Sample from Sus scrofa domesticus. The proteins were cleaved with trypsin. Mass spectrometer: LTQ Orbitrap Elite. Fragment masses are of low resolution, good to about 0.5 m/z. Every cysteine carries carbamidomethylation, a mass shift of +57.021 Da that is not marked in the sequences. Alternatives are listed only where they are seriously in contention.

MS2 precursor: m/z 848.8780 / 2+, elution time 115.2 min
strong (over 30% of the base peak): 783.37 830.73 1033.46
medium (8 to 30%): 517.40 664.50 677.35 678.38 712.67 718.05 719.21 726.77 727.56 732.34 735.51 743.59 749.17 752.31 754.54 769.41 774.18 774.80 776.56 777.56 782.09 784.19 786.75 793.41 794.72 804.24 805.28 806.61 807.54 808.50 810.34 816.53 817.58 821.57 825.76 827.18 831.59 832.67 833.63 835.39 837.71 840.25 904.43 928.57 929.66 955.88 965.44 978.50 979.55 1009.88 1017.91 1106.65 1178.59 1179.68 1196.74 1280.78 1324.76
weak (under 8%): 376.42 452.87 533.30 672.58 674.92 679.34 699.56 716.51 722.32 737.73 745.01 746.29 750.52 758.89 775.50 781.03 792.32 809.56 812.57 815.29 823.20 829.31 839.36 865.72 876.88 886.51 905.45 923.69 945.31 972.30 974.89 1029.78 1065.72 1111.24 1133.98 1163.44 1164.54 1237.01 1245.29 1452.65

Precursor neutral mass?
Mass (neutral) 1695.741 Da, computed as (m/z − 1.00728) × 2.

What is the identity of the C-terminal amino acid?
L/I, that is, leucine or isoleucine.

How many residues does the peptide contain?
The peptide is 14 residues long.

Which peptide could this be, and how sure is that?
AETECQNAEYQQLL
P(correct): 99%

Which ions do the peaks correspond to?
{"y5": 664.50, "b6": 719.21, "y6-H2O": 775.50, "y6-NH3": 776.56, "y6": 793.41, "b7-H2O": 815.29, "prec-H2O++": 840.25, "b8-H2O": 886.51, "b8": 904.43, "b8 isotope": 905.45, "y8": 978.50, "y8 isotope": 979.55, "b9": 1033.46, "y9": 1106.65, "b10-H2O": 1178.59, "b10-H2O isotope": 1179.68, "b10": 1196.74, "b11": 1324.76, "b12": 1452.65}

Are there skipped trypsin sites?
The peptide contains none.